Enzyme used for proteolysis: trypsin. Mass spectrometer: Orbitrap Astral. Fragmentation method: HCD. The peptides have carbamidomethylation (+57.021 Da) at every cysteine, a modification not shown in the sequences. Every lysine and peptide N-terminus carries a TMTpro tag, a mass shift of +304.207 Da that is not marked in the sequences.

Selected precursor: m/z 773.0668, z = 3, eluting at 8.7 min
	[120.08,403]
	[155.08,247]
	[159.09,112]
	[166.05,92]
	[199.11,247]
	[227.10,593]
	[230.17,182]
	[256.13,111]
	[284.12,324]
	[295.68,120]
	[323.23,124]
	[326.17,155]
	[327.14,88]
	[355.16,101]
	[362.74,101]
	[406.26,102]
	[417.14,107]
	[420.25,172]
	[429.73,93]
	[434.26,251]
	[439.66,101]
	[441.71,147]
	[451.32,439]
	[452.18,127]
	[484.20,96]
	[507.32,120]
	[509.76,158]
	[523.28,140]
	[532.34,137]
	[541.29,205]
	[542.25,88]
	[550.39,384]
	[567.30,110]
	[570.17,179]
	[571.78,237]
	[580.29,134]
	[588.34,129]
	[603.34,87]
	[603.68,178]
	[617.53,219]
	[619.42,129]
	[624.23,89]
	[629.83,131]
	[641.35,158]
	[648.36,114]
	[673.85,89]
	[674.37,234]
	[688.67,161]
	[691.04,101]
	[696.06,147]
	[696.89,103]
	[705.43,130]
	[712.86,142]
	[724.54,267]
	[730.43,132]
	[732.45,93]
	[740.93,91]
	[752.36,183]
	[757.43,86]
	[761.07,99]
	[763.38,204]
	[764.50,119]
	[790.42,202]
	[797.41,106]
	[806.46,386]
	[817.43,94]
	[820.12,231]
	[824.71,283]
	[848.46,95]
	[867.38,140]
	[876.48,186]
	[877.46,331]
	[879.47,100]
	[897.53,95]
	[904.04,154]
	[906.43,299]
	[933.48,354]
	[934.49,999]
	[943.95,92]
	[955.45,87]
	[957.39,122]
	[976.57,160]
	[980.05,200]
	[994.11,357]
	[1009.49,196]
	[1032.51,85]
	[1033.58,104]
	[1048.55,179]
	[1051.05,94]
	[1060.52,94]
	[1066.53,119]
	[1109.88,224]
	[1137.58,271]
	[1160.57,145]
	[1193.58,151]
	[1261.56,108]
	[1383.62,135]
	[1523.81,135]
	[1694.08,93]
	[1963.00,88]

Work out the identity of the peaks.
451.32 = y1; 550.39 = y2; 976.57 = y6; 1033.58 = y7; 434.26 = b1; 790.42 = b4; 1066.53 = b6; 1137.58 = b7; 732.45 = y4-H2O; 406.26 = a1; 120.08 = Imm-F

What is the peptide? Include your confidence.
ENIEEFAM[Oxidation]GPEEAVK [0.99]